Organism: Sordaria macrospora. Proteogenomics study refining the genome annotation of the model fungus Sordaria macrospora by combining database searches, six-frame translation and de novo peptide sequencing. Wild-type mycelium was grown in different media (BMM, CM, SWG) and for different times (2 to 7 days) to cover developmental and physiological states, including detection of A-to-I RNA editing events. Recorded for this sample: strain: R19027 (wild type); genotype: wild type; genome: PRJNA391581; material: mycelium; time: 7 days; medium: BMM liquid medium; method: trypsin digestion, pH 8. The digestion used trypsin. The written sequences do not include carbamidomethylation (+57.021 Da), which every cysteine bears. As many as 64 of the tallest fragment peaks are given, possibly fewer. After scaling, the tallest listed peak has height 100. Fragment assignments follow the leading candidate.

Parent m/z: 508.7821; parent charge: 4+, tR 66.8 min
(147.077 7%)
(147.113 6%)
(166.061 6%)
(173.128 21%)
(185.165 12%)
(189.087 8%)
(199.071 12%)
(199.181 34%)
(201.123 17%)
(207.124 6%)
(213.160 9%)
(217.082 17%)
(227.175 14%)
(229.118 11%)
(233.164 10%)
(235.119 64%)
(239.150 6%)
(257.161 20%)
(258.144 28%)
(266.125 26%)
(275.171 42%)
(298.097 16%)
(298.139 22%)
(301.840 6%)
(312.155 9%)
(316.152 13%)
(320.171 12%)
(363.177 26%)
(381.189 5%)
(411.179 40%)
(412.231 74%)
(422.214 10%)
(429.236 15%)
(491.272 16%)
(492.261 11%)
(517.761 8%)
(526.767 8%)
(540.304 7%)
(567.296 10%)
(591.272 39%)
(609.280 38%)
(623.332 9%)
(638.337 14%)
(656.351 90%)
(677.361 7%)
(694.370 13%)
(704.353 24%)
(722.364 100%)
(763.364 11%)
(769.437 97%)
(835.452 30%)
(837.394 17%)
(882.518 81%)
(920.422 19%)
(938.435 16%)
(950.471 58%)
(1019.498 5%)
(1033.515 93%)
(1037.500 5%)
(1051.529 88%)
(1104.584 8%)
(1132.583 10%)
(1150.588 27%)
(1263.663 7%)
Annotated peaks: 147.113 = y(1) | 275.171 = y(2) | 412.231 = y(3) | 656.351 = y(5) | 769.437 = y(6) | 882.518 = y(7) | 411.179 = b(3) | 609.280 = b(5) | 722.364 = b(6) | 835.452 = b(7) | 950.471 = b(8) | 1051.529 = b(9) | 1150.588 = b(10) | 1263.663 = b(11) | 257.161 = y(2)-H2O | 258.144 = y(2)-NH3 | 491.272 = y(4)-H2O | 492.261 = y(4)-NH3 | 320.171 = y(5)-NH3++ | 591.272 = b(5)-H2O | 704.353 = b(6)-H2O | 1033.515 = b(9)-H2O | 1132.583 = b(10)-H2O | 623.332 = b(11)-H2O++ | 694.370 = a(6) | 173.128 = internal-TV-CO | 185.165 = internal-VL-CO | 189.087 = internal-DT-CO | 199.071 = internal-DT-H2O | 199.181 = internal-LI-CO | 201.123 = internal-TV | 207.124 = internal-HP-CO | 213.160 = internal-VL | 217.082 = internal-DT | 227.175 = internal-LI | 229.118 = internal-ID | 235.119 = internal-HP | 266.125 = internal-HQ | 298.097 = internal-CH | 298.139 = internal-DTV-H2O | 316.152 = internal-DTV | 363.177 = internal-PHQ | 429.236 = internal-IDTV | 540.304 = internal-PTLID
Rank 1: ICHPTLIDTVLLFPHQK 0.99
PTMs: only the fixed ones; Theoretical neutral mass: 2031.0976 Da; Precursor mass error: +0.9 ppm; Species: Sordaria macrospora; Neutral mass: 2031.099 Da